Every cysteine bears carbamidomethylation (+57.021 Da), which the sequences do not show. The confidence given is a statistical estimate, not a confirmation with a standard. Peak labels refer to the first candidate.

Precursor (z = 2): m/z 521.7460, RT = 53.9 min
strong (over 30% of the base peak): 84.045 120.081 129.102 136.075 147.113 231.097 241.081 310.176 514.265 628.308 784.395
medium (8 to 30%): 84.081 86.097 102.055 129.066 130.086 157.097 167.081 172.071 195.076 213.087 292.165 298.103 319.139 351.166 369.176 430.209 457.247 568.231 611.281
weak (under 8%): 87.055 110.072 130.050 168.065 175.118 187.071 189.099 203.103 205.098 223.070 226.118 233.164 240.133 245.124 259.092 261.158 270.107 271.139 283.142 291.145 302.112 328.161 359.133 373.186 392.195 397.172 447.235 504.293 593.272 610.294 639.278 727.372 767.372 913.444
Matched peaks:
- 147.11: y1
- 310.18: y2
- 457.25: y3
- 514.27: y4
- 628.31: y5
- 727.37: y6
- 784.40: y7
- 913.44: y8
- 259.09: b2
- 129.10: y1-H2O
- 130.09: y1-NH3
- 292.17: y2-H2O
- 611.28: y5-NH3
- 767.37: y7-NH3
- 241.08: b2-H2O
- 298.10: b3-H2O
- 397.17: b4-H2O
- 568.23: b6-H2O
- 102.06: a1
- 231.10: a2
- 157.10: internal-GV
- 172.07: internal-NG
- 187.07: internal-EG
- 205.10: internal-GF
- 271.14: internal-GVN
- 319.14: internal-NGF
- 328.16: internal-GVNG
- 84.05: imm E-H2O
- 84.08: imm K-NH3
- 87.06: imm N
- 120.08: imm F
- 136.08: imm Y
Likeliest peptide: EEGVNGFYK (confidence 99%)
Mass error: +0.7 ppm; Share of listed intensity explained: 78%; Bonds covered: 8 of 8; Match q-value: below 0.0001; Neutral mass: 1041.477 Da; Order taken from the database: none

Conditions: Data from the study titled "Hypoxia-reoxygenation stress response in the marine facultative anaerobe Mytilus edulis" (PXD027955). Sample from Mytilus edulis. Sample details: material: digestive gland mitochondria; extract: phosphoprotein enrichment; treatment: hypoxia-reoxygenation (10 min anoxia, 15 min reoxygenation). The protease used was trypsin. Instrument: Q Exactive.